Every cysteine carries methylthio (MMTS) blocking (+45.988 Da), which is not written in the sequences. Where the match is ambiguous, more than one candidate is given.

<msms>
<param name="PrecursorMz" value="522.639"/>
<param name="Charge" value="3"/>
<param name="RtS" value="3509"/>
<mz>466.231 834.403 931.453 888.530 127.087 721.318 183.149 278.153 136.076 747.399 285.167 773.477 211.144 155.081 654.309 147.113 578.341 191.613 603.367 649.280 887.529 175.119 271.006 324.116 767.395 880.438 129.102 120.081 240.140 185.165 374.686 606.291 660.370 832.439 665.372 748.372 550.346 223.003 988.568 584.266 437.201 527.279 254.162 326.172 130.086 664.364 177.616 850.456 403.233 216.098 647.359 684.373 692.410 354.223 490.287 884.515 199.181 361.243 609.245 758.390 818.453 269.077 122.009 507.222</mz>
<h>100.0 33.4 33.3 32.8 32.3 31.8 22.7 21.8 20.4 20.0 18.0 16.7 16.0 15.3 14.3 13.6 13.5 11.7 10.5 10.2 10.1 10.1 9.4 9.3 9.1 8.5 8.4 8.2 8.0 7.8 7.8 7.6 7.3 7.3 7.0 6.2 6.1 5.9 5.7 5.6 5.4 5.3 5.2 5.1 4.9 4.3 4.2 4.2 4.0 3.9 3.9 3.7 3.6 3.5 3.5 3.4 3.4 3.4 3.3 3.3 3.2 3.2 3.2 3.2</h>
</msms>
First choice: RQPPVSQGLLETLK
Estimated confidence: almost certain
Not ruled out: none
Mods: none; Monoisotopic mass: 1564.8937 Da; Bond coverage: 11 of 13; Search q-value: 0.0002; Protein match: Sulfate anion transporter 1 (Slc26a1, P45380); Protein positions: 19-32; Species: Rattus norvegicus; Observed mass: 1564.895 Da; Residues whose order the peaks leave open: R1-Q2, T12-L13
Fragment annotation: y1-H2O (129.10), y1-NH3 (130.09), y1 (147.11), b3^2+ (191.61), b4^2+ (240.14), b2 (285.17), a3 (354.22), y3 (361.24), y4 (490.29), a5 (550.35), b5 (578.34), y5 (603.37), b6-H2O (647.36), b6 (665.37), y7 (773.48), b8-H2O (832.44), b8 (850.46), y8-NH3 (884.52), y9 (988.57)
Looks chimeric with: IPLDVNDMK (2+), giving b2 (211.14), y2 (278.15), y4 (507.22), y5 (606.29), y6 (721.32), b7 (767.40), y7 (834.40), y8 (931.45)

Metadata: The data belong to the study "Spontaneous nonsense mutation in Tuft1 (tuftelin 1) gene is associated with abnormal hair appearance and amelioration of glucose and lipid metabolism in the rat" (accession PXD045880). The sample originates from Rattus norvegicus. Liver powder solubilised in 1% SDS, reduced with TCEP, alkylated with MMTS, SP4 cleanup, Lys-C/trypsin digestion, C18 desalting; 50 cm C18 nanoLC, 120 min gradient, Orbitrap Exploris 480 DDA with FAIMS (-40/-60 V). Peptides were generated by digestion with trypsin. Fragment spectra were generated by HCD and measured on Orbitrap Exploris 480.